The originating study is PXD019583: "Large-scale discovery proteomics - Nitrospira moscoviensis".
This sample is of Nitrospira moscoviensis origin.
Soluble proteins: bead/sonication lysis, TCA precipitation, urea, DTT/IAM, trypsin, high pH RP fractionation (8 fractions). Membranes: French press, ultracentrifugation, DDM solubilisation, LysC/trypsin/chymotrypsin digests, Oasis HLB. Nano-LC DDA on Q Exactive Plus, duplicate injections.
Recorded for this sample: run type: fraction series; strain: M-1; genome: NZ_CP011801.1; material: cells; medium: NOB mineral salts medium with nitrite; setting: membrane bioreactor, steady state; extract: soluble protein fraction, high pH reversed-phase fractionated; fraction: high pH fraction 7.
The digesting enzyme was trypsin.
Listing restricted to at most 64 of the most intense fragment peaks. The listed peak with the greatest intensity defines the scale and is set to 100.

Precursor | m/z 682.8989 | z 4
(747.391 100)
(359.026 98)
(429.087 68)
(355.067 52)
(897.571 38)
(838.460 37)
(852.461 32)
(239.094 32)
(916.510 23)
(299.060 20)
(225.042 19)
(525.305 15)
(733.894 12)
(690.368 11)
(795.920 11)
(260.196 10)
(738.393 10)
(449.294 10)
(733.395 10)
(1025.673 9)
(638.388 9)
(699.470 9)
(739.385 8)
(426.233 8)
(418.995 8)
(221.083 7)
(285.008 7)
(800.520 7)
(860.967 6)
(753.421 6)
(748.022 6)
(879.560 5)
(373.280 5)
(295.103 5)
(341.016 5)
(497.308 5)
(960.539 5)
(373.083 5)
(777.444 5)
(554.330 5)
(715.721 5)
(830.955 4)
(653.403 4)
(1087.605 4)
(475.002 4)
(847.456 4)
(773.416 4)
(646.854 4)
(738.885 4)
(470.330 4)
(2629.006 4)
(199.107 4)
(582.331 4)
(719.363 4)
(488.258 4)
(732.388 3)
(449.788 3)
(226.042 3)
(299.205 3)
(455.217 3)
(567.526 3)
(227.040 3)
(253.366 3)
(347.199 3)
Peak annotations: 260.196 = y2 +LK, 373.280 = y3 +I, 699.470 = y7, 800.520 = y8 +T, 897.571 = y9 +P, 449.294 = y9++, 1025.673 = y10 +K, 646.854 = b11++, 690.368 = b12++ +S, 747.391 = b13++ +N, 795.920 = b14++ +P, 852.461 = b15++ +I, 916.510 = b16++ +K, 879.560 = y9-H2O, 455.217 = b8-NH3++, 738.393 = b13-H2O++, 738.885 = b13-NH3++, 426.233 = internal PTGGL, 525.305 = internal PTGGLV
Proposed sequence: ERDGQQVLRPLSNPIKPTGGLVILK
ID confidence: good
PTMs: none | Calculated mass: 2727.5759 Da | Share of listed intensity explained: 38% | Bonds covered: 10 of 24 | From protein: Dihydroxy-acid dehydratase (ilvD, A0A0K2GGT9) | Taxon: Nitrospira moscoviensis | Stretches of unproven order: E1-L11, G19-V22, L24-K25